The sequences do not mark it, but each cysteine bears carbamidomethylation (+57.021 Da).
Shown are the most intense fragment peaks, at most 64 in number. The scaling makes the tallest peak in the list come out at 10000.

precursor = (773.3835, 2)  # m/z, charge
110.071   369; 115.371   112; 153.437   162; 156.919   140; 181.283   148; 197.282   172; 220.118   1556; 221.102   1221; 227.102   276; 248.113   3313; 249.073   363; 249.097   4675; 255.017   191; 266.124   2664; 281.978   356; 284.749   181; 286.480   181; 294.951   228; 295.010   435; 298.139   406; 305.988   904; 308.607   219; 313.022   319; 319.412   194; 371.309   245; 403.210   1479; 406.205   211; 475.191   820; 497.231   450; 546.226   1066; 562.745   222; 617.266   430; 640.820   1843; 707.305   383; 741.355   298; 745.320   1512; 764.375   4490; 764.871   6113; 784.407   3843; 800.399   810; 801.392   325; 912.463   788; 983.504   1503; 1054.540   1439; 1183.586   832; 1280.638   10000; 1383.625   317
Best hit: QHPEAAQPGQVPMR - near certain
PTMs: none
Elemental formula: C65H104N22O20S
Error: +0.4 ppm
Protein: Protein FAM181A (FAM181A, Q8N9Y4)
Location: 180-193
Protein's organism: Homo sapiens
Neutral mass: 1544.752 Da
Fragment ions:
110.071   369 "imm. H"; 115.371   112 "?"; 153.437   162 "?"; 156.919   140 "?"; 181.283   148 "?"; 197.282   172 "?"; 220.118   1556 "?"; 221.102   1221 "?"; 227.102   276 "internal-PE"; 248.113   3313 "b2-18"; 249.073   363 "?"; 249.097   4675 "b2-17"; 255.017   191 "?"; 266.124   2664 "b2"; 281.978   356 "?"; 284.749   181 "?"; 286.480   181 "?"; 294.951   228 "?"; 295.010   435 "?"; 298.139   406 "internal-PEA"; 305.988   904 "?"; 308.607   219 "?"; 313.022   319 "?"; 319.412   194 "?"; 371.309   245 "?"; 403.210   1479 "y3"; 406.205   211 "?"; 475.191   820 "b4-17"; 497.231   450 "internal-PEAAQ"; 546.226   1066 "b5-17"; 562.745   222 "?"; 617.266   430 "b6-17"; 640.820   1843 "y12^2+"; 707.305   383 "?"; 741.355   298 "?"; 745.320   1512 "b7-17"; 764.375   4490 "prec-18^2+"; 764.871   6113 "prec-17^2+"; 784.407   3843 "y7"; 800.399   810 "?"; 801.392   325 "?"; 912.463   788 "y8"; 983.504   1503 "y9"; 1054.540   1439 "y10"; 1183.586   832 "y11"; 1280.638   10000 "y12"; 1383.625   317 "?"

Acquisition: Biological source: Homo sapiens. The digestion used trypsin. MS2 fragmentation method: HCD.